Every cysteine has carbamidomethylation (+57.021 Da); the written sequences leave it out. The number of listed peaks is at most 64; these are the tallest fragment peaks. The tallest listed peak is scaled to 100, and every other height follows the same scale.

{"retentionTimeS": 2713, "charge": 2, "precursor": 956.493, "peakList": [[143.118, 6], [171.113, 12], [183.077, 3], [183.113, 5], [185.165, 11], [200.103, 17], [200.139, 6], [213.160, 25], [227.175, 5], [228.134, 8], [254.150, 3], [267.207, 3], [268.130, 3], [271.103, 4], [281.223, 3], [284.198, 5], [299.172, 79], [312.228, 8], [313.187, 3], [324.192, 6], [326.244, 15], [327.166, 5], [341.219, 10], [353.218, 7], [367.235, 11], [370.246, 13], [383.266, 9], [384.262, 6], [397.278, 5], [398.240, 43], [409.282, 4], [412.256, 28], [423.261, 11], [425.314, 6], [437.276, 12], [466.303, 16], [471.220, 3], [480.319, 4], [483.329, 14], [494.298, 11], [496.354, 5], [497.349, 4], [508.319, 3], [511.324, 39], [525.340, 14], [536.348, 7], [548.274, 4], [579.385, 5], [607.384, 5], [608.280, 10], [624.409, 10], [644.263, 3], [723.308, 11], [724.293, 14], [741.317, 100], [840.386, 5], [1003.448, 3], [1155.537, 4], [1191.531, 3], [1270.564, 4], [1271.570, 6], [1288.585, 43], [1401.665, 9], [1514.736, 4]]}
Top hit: VAQVIIPSTYVPGTTNHD
Reliability: 99%
Alternatives: none close
Monoisotopic mass: 1910.9738 Da | Explained intensity: 76% | Protein's organism: Homo sapiens | Observed mass: 1910.971 Da
Fragment matches:
* 271.103 = y2
* 644.263 = y6
* 741.317 = y7
* 840.386 = y8
* 1003.448 = y9
* 1191.531 = y11
* 1288.585 = y12
* 1401.665 = y13
* 171.113 = b2
* 299.172 = b3
* 398.240 = b4
* 511.324 = b5
* 624.409 = b6
* 723.308 = y7-18
* 724.293 = y7-17
* 1270.564 = y12-18
* 494.298 = b5-17
* 607.384 = b6-17
* 143.118 = a2
* 370.246 = a4
* 483.329 = a5
* 185.165 = int VI-28
* 200.103 = int AQ
* 200.139 = int QV-28
* 213.160 = int VI
* 227.175 = int II
* 228.134 = int QV
* 254.150 = int VPG
* 326.244 = int VII
* 341.219 = int QVI
* 412.256 = int AQVI
* 471.220 = int PGTTN
* 548.274 = int PSTYV
* 608.280 = int PGTTNH
* 1271.570 = y12-18 isotope

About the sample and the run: In terms of species, the sample is from Homo sapiens. Acquired with HCD fragmentation.